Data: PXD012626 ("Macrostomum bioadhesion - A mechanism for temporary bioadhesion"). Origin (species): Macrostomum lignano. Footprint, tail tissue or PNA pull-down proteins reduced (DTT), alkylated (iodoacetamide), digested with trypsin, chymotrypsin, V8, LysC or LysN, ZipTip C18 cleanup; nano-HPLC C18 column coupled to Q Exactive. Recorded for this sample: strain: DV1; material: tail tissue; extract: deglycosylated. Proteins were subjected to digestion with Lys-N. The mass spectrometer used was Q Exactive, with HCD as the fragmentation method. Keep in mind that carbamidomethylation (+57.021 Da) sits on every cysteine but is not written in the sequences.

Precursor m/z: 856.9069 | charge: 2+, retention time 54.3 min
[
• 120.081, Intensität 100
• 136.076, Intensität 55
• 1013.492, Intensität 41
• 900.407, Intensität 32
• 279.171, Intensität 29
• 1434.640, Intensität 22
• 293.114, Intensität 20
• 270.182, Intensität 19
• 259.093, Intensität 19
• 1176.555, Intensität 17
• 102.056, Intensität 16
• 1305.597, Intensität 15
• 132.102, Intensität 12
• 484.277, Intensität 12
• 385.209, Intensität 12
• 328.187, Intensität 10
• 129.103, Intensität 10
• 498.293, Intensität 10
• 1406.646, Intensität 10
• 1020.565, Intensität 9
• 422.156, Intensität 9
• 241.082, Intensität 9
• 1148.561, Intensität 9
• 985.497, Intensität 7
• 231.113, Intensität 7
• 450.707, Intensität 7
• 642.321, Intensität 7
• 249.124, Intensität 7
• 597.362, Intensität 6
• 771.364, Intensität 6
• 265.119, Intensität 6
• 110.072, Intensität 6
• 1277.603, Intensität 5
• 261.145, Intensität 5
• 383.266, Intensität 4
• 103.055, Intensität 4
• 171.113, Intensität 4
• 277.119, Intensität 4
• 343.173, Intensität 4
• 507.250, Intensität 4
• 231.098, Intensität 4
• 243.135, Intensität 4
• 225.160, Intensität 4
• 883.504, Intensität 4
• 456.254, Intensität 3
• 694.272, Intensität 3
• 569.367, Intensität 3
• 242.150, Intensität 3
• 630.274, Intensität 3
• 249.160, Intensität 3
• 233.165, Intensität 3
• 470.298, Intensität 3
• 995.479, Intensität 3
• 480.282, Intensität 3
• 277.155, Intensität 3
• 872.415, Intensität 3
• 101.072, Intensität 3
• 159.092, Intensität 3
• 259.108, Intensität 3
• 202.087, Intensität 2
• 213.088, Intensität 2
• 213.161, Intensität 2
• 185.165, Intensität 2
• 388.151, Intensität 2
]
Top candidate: RGEIGEEELYEEFL
Match confidence: 99%
Molecular formula: C76H113N17O28
Bond coverage: 10 of 13
Specificity: one end was not made by the enzyme
Order not fixed by the main ion series: R1-E3, G5-E6
Peak labels: 102.056 -> Imm-E; 120.081 -> Imm-F; 132.102 -> y1; 136.076 -> Imm-Y; 171.113 -> int(IG); 231.098 -> int(EE-CO); 241.082 -> int(EE-H2O); 243.135 -> int(EI); 249.124 -> int(EF-CO); 249.160 -> int(LY-CO); 259.093 -> int(EE); 259.108 -> int(EF-H2O); 265.119 -> int(YE-CO); 277.119 -> int(EF); 277.155 -> int(LY); 279.171 -> y2; 293.114 -> int(YE); 343.173 -> b3; 422.156 -> int(YEE); 450.707 -> b8²⁺; 456.254 -> b4; 507.250 -> b9²⁺; 642.321 -> b6; 771.364 -> b7; 872.415 -> a8; 900.407 -> b8; 985.497 -> a9; 995.479 -> b9-H2O; 1013.492 -> b9; 1148.561 -> a10; 1176.555 -> b10; 1277.603 -> a11; 1305.597 -> b11; 1406.646 -> a12; 1434.640 -> b12